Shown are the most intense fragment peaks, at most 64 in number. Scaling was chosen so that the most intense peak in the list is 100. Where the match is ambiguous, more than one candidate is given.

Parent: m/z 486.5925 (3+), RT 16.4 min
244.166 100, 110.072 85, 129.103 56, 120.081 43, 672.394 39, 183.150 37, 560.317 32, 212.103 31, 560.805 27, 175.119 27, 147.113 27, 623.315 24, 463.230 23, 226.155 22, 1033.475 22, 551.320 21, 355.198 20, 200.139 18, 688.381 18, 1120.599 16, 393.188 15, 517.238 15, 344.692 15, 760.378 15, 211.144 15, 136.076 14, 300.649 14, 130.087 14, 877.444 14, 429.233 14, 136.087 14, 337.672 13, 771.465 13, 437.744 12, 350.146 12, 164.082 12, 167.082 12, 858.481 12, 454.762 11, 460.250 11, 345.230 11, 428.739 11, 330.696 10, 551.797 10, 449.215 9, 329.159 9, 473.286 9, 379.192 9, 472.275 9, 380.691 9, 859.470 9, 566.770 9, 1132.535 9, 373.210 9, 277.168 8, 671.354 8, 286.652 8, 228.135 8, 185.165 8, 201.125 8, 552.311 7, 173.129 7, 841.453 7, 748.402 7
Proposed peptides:
1) [Delta:H(2)C(2)]-HLADHGQLSGIQR (prob. 0.80)
Measured neutral mass: 1456.756 Da
Fragment matches:
110.072 → immonium H
560.317 → y5
175.119 → y1
463.230 → b4
393.188 → b7++
300.649 → b5++
136.087 → a1
164.082 → b1
858.481 → y8
329.159 → b6++
473.286 → y4
277.168 → b2
841.453 → y8-NH3

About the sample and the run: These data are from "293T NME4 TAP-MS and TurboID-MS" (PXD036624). The analysed material came from Homo sapiens. Conditions of this sample: strain: HEK293T; material: cells; treatment: bait: NME4. The enzyme used for digestion was trypsin. For these measurements the instrument was Q Exactive HF and fragmentation was done by HCD.